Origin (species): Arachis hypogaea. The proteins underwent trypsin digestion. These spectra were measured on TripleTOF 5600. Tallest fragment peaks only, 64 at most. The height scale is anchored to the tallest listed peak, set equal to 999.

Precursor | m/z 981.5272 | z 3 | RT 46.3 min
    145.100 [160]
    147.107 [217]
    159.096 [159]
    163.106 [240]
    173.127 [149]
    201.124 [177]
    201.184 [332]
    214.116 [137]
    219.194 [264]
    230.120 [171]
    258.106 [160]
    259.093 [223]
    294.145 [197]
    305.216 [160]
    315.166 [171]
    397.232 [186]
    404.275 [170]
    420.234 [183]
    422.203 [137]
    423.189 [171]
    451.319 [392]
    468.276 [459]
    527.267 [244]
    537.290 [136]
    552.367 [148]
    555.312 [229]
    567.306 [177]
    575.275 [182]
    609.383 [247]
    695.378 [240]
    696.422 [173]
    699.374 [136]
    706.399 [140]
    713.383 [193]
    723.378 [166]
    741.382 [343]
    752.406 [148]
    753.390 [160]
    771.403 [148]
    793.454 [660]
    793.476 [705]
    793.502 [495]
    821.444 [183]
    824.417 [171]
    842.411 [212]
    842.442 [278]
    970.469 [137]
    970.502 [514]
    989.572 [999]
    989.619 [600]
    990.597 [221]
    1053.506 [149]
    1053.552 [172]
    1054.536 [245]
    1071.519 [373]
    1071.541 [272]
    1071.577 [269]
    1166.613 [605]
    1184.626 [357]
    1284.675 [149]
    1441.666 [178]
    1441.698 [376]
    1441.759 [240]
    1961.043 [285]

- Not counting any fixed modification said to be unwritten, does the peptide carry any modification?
  Yes. To be listed: an iTRAQ 8-plex tag on the N-terminus and an iTRAQ 8-plex tag on K21.

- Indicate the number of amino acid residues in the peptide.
  The peptide has 21 residues.

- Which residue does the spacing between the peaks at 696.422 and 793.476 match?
  The gap equals 97.054 and corresponds to proline (P), which has a residue mass of 97.053.

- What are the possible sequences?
  [iTRAQ8plex]-YSWTQTLQEVTVNVPVPSGTK[iTRAQ8plex]
Confidence: very high, 99%
Alternatives: none found

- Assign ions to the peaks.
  {"y1": 451.319, "y2": 552.367, "y3": 609.383, "y4": 696.422, "y5": 793.476, "y5++": 397.232, "y7": 989.572, "b1": 468.276, "b2": 555.312, "b3": 741.382, "b4": 842.442, "b5": 970.502, "b6": 1071.541, "b7": 1184.626, "b9": 1441.698, "b2-H2O": 537.290, "b3-H2O": 723.378, "b4-H2O": 824.417, "b6-H2O": 1053.552, "b6-NH3": 1054.536, "b7-H2O": 1166.613, "a3": 713.383, "VT-CO internal": 173.127, "VT internal": 201.124, "VN internal": 214.116, "QE internal": 258.106, "TVN internal": 315.166, "intact tag": 305.216}

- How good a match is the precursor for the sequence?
  Compared with the calculated m/z (981.5410), the error amounts to -14.0 ppm.